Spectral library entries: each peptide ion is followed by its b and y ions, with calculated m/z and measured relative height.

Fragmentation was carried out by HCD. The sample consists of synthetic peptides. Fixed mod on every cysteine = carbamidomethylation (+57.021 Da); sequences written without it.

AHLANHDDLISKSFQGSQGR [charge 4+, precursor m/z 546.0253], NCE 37
175.119 21% y1
209.103 100% b2
232.140 10% y2
322.187 25% b3
322.667 5% b6²⁺
360.199 7% y3
380.180 9% b7²⁺
393.224 6% b4
437.694 28% b8²⁺
447.231 11% y4
494.236 13% b9²⁺
497.757 8% y9²⁺
504.252 69% y5
507.267 12% b5
541.273 9% y10²⁺
632.311 35% y6
779.379 38% y7
866.411 50% y8
994.506 6% y9
1081.538 17% y10

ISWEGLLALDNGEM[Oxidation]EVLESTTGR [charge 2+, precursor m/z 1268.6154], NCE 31
232.140 19% y2
333.188 23% y3
434.236 20% y4
521.268 99% y5
573.267 27% b5
650.310 72% y6
686.351 56% b6
763.394 100% y7
1324.605 52% y12
1438.648 26% y13
1553.675 76% y14
1666.759 65% y15
1737.796 78% y16
1850.880 21% y17

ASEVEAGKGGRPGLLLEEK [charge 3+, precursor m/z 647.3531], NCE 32
147.113 27% y1
159.076 18% b2
276.155 29% y2
288.119 34% b3
387.187 20% b4
405.198 7% y3
516.230 8% b5
521.767 7% b11²⁺
584.838 14% y11²⁺
648.885 5% y12²⁺
677.396 37% y13²⁺
712.915 71% y14²⁺
768.431 19% b16²⁺
777.436 100% y15²⁺
826.970 31% y16²⁺
832.952 8% b17²⁺
891.491 21% y17²⁺
897.473 8% b18²⁺
898.524 11% y8
935.007 9% y18²⁺
1168.668 7% y11

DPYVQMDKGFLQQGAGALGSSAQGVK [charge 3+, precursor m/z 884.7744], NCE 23
147.113 15% y1
213.087 9% b2
246.181 6% y2
303.203 8% y3
376.150 68% b3
431.261 7% y4
475.219 46% b4
502.298 4% y5
523.285 5% y12²⁺
551.796 4% y13²⁺
589.330 8% y6
603.277 23% b5
615.826 14% y14²⁺
647.810 5% b11²⁺
676.362 21% y7
711.840 15% b12²⁺
733.384 100% y8
736.397 7% y16²⁺
775.869 19% b13²⁺
804.380 32% b14²⁺
838.442 9% y18²⁺
839.898 20% b15²⁺
846.468 62% y9
868.409 31% b16²⁺
902.489 7% y19²⁺
903.928 25% b17²⁺
917.505 20% y10
960.003 12% y20²⁺
974.527 80% y11
1025.523 24% y21²⁺
1045.564 26% y12
1089.552 51% y22²⁺
1102.585 51% y13
1111.531 5% b22²⁺
1139.086 26% y23²⁺
1175.560 5% b23²⁺
1181.530 11% b10
1220.618 8% y24²⁺
1230.644 19% y14
1294.614 22% b11
1422.672 14% b12

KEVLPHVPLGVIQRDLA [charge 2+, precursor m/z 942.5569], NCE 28
258.145 8% b2
357.213 7% b3
470.297 43% b4
474.267 2% y4
567.350 3% b5
602.326 2% y5
659.385 5% y12²⁺
704.409 11% b6
707.912 34% y13²⁺
715.410 4% y6
764.454 14% y14²⁺
783.978 3% b14²⁺
803.477 52% b7
813.988 12% y15²⁺
814.478 6% y7
841.491 13% b15²⁺
871.500 4% y8
878.509 9% y16²⁺
898.033 14% b16²⁺
984.584 1% y9
1013.614 2% b9
1081.636 100% y10
1169.704 1% b11
1180.705 12% y11
1282.788 1% b12
1317.764 5% y12
1414.817 46% y13
1527.901 2% y14

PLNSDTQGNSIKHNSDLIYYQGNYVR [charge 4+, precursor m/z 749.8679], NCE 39
175.119 58% y1
211.144 43% b2
274.187 11% y2
325.187 32% b3
368.690 3% y6²⁺
412.219 8% b4
437.251 12% y3
527.246 26% b5
551.294 10% y4
570.268 13% b16³⁺
608.315 100% y5
628.294 5% b6
736.374 79% y6
797.384 6% b15²⁺
854.898 20% b16²⁺
899.437 81% y7
911.440 7% b17²⁺
927.417 5% b9
1062.500 61% y8
1175.584 9% y9

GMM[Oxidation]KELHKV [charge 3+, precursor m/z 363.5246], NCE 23
118.086 7% y1
189.069 12% b2
192.124 14% y3²⁺
232.603 3% b4²⁺
246.181 30% y2
248.666 59% y4²⁺
297.125 6% b5²⁺
313.187 3% y5²⁺
336.105 8% b3
377.235 31% y6²⁺
383.240 56% y3
450.752 100% y7²⁺
464.200 6% b4
486.244 17% b8²⁺
496.324 17% y4
516.272 19% y8²⁺
593.242 36% b5
625.367 26% y5
706.326 4% b6
753.462 11% y6
843.385 3% b7

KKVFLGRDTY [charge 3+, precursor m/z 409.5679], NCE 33
129.102 24% b2²⁺
182.081 22% y1
252.171 1% b4²⁺
257.197 4% b2
283.129 3% y2
356.266 3% b3
472.787 2% b8²⁺
503.334 5% b4
523.311 1% b9²⁺
549.801 1% y9²⁺
554.257 4% y4
611.278 100% y5
724.362 22% y6
871.431 4% y7
970.499 2% y8